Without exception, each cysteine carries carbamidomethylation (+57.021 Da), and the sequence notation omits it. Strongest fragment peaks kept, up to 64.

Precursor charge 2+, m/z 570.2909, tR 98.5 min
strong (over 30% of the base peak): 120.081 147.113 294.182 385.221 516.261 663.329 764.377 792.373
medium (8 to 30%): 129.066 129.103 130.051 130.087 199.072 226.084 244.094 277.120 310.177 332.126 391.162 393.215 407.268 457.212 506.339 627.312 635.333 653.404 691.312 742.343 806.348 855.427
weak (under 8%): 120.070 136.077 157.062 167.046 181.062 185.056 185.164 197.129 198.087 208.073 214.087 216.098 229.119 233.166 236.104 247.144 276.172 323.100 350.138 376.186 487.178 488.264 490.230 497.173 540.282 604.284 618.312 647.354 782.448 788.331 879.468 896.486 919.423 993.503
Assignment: [Acetyl]-NSNEFVIFK
Certainty: strong
Alternatives: none
Elemental formula: C53H78N12O16
Explained intensity: 40%
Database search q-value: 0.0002
Order not fixed by the main ion series: none
Fragment matches: F immonium = 120.081, y2 = 294.182, y1 = 147.113, y1-18 = 129.103, y3 = 407.268, y1-17 = 130.087, a1 = 129.066, b2-18 = 226.084, y4 = 506.339, int. NEF = 391.162, y5 = 653.404, b2 = 244.094, y7 = 896.486, int. NEFV = 490.230, y6 = 782.448, b1 = 157.062, int. EFV = 376.186, b4 = 487.178, a2 = 216.098, y7-17 = 879.468, y2-18 = 276.172

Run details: The sample material stems from Bombyx mori. The sample: material: whole animal; time: pupa, day 3 post-pupation; stage: pupa. Digest: trypsin. MS/MS on Orbitrap Exploris 480, fragmentation by HCD.